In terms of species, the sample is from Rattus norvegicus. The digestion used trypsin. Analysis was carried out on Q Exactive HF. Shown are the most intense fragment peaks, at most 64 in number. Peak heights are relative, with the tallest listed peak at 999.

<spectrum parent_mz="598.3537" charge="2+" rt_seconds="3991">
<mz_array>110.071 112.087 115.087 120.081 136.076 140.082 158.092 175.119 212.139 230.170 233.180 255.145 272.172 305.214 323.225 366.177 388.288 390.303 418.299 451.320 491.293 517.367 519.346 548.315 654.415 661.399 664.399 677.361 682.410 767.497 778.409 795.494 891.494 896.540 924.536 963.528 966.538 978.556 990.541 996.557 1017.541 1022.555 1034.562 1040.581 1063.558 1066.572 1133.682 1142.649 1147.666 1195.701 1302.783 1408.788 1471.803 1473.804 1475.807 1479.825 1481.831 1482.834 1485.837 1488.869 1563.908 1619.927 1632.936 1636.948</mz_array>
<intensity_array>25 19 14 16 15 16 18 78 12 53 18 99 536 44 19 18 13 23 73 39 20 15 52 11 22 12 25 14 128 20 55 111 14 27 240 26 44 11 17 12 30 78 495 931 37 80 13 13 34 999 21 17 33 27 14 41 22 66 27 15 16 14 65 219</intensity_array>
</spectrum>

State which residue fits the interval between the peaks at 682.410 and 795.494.
They sit 113.084 apart, and that matches leucine or isoleucine (L/I) (residue mass 113.084).

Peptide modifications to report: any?
Reportable modification: yes; a TMTpro tag on the N-terminus.

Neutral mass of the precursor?
1194.693 Da, i.e. (m/z − 1.00728) × 2.

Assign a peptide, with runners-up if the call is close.
[+304.2071]-LTYIEPR
Confidence: 99%

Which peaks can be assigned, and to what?
1195.701 (parent); 272.172 (y2); 924.536 (b5); 682.410 (b3); 795.494 (b4); 255.145 (y2-17); 175.119 (y1); 418.299 (b1); 778.409 (y6); 519.346 (b2); 305.214 (intact tag); 896.540 (a5); 664.399 (b3-18); 390.303 (a1); 654.415 (a3); 767.497 (a4); 112.087 (imm(R-17)); 158.092 (y1-17); 136.076 (imm(Y)); 677.361 (y5)

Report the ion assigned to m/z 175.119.
m/z 175.119 is y1: the last residue (R), charge 1+.

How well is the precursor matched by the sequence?
theoretical_mz=598.3539; error=-0.4 ppm.